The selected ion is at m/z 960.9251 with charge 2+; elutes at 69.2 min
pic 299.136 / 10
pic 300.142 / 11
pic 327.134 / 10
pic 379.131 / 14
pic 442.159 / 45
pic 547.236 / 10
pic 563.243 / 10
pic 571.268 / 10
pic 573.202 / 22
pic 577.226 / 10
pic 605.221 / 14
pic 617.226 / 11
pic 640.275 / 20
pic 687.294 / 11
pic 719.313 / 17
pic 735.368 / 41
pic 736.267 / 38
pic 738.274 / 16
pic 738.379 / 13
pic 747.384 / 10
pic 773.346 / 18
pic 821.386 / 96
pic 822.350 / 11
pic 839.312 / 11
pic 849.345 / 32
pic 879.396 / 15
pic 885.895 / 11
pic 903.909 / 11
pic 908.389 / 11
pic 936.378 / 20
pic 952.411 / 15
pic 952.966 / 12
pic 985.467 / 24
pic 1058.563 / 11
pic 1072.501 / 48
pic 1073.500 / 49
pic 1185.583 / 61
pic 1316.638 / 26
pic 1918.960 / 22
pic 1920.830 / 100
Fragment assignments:
735.368	y_6
985.467	y_8 +YS
1072.501	y_9 +S
1185.583	y_10 +L
1316.638	y_11 +M
879.396	y_14²⁺ +YDY
327.134	b_2 +YY
442.159	b_3 +D
605.221	b_4 +Y
736.267	b_5 +M
849.345	b_6 +L
936.378	b_7 +S
299.136	a_2
908.389	a_7
952.411	parent-NH3²⁺
1920.830	parent
573.202	internal YDYM
1073.500	y_9 M+1
Putative peptide: YYDYMLSYSPYDNVK (confidence 99%)
Modified residues: none; Calculated mass: 1919.8288 Da; Matched intensity: 62%; Precursor neutral mass: 1919.836 Da; Stretches of unproven order: Y8-S9, P10-K15

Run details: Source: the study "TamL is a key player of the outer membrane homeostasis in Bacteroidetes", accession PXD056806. Source organism: Flavobacterium johnsoniae. Sample conditions: medium: CYE medium. The digest was prepared with trypsin. The instrument in this experiment was timsTOF Pro.